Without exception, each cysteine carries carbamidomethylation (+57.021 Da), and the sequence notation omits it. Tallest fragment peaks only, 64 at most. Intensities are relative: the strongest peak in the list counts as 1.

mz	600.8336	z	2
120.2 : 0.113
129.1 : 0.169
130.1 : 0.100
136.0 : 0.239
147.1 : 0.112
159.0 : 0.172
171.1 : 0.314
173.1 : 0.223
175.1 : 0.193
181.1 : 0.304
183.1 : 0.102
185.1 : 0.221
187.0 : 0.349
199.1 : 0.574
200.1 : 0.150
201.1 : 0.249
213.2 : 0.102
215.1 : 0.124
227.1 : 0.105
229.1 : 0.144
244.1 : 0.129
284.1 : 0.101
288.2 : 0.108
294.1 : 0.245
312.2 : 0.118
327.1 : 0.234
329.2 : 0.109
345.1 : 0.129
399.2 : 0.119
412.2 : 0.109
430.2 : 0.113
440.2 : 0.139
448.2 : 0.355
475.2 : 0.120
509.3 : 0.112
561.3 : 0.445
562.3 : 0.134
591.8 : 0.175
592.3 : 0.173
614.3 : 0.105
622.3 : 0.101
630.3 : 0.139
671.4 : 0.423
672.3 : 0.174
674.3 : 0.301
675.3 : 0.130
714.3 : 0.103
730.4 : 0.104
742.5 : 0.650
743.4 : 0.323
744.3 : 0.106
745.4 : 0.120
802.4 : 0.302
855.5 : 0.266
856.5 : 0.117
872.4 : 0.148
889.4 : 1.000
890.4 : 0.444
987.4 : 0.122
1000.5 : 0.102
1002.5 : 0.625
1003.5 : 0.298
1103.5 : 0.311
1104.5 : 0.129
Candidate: PTISQLIGSER (0.99)
Modifications: none; Chemical formula: C51H89N15O18; Mass error: +1.4 ppm; Matched intensity: 51%; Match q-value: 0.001; Precursor neutral mass: 1199.653 Da; Order not shown by the fragments: G8-E10
Ions assigned: 171.1 a2, 175.1 y1, 181.1 b2-H2O, 199.1 b2, 284.1 a3, 294.1 b3-H2O, 312.2 b3, 399.2 b4, 430.2 y4-H2O, 448.2 y4, 509.3 b5-H2O, 561.3 y5, 562.3 y5 isotope, 591.8 parent-H2O^2+, 622.3 b6-H2O, 674.3 y6, 675.3 y6 isotope, 802.4 y7, 872.4 y8-NH3, 889.4 y8, 890.4 y8 isotope, 1002.5 y9, 1003.5 y9 isotope, 1103.5 y10, 1104.5 y10 isotope

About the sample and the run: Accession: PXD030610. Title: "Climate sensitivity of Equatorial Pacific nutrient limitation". The sample: organism: marine plankton community; material: filtered near-surface seawater particles. Protease used: trypsin. The peptides were measured on Orbitrap Fusion. The fragment scans are low resolution (about ±0.5 m/z).